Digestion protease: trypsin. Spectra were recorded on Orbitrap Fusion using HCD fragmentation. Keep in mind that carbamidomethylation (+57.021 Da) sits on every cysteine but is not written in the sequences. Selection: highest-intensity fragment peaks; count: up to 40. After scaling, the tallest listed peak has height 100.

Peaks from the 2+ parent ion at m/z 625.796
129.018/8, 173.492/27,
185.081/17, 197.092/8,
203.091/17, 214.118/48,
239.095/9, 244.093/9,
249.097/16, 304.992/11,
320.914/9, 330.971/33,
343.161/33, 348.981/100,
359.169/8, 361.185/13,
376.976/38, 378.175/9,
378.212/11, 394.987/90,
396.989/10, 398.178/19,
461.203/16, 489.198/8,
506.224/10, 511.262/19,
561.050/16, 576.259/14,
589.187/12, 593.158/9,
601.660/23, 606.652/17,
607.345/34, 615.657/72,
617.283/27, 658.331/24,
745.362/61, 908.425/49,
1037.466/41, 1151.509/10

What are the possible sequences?
VNEYSFLNHQ
Reliability: 0.99

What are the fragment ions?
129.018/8 [?], 173.492/27 [?],
185.081/17 [?], 197.092/8 [b2-NH3],
203.091/17 [?], 214.118/48 [b2],
239.095/9 [?], 244.093/9 [?],
249.097/16 [?], 304.992/11 [?],
320.914/9 [?], 330.971/33 [?],
343.161/33 [b3], 348.981/100 [?],
359.169/8 [?], 361.185/13 [?],
376.976/38 [?], 378.175/9 [?],
378.212/11 [?], 394.987/90 [?],
396.989/10 [?], 398.178/19 [y3],
461.203/16 [?], 489.198/8 [b4-NH3],
506.224/10 [b4], 511.262/19 [y4],
561.050/16 [?], 576.259/14 [y9++],
589.187/12 [?], 593.158/9 [?],
601.660/23 [?], 606.652/17 [?],
607.345/34 [?], 615.657/72 [?],
617.283/27 [precursor-NH3++], 658.331/24 [y5],
745.362/61 [y6], 908.425/49 [y7],
1037.466/41 [y8], 1151.509/10 [y9]

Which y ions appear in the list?
y3, y4, y5, y6, y7, y8 and y9.

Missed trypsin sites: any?
No missed sites.